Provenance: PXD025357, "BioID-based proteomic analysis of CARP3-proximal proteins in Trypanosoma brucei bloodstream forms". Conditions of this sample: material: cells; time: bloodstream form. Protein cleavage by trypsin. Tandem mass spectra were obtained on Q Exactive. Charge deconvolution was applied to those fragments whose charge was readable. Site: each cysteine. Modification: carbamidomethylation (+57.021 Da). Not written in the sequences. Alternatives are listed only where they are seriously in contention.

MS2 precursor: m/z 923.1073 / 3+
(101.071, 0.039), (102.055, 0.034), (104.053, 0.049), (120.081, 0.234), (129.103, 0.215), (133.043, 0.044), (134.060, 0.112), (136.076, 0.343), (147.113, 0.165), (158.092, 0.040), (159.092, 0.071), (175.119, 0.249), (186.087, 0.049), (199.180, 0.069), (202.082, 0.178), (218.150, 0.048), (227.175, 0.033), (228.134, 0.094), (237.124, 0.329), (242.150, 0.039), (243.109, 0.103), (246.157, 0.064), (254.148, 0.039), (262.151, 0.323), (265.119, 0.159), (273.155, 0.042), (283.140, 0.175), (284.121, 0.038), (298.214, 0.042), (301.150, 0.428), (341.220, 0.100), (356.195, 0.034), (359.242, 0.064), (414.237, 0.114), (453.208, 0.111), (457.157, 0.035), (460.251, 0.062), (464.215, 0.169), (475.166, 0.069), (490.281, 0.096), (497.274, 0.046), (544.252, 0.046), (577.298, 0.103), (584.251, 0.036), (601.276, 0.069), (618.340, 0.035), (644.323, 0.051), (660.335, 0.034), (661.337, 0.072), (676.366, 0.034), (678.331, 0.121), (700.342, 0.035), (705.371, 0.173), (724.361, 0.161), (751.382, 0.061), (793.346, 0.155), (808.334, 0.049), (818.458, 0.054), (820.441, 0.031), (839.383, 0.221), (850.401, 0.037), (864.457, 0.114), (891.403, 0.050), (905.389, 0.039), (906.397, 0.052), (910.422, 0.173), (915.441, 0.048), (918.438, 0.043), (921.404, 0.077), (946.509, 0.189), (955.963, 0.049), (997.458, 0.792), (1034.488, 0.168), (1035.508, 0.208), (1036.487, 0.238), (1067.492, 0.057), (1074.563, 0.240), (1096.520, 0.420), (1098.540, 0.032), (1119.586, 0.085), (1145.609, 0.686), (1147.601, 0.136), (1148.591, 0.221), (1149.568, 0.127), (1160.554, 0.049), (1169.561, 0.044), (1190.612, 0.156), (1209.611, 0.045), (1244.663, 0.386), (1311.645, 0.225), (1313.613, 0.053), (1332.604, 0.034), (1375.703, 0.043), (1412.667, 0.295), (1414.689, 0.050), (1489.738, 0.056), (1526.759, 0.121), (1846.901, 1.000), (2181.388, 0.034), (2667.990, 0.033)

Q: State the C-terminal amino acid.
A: The residue is arginine (R).

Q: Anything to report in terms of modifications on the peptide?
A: No modification to report.

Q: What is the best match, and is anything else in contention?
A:
1) TYMKNILGYTDEELVSADFISDSR | confident, 99%

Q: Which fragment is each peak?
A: y1 175.119; y2 262.151; y4 464.215; y5 577.298; y6 724.361; y7 839.383; y8 910.422; y9 997.458; y10 1096.520; y11 1209.611; b2 265.119; b6 751.382; b7 864.457; y1-NH3 158.092; b12-NH3 1412.667; b17-H2O^2 955.963; a2 237.124; internal-NIL 341.220; internal-TDEE 475.166; imm(E) 102.055; imm(M) 104.053; imm(F) 120.081; imm(Y) 136.076

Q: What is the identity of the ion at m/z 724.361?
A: Assignment for m/z 724.361: y6, i.e. the last 6 residues (FISDSR), charge 1+.

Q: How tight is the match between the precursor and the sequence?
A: From the calculated m/z, 923.1092, an error of -2.1 ppm follows.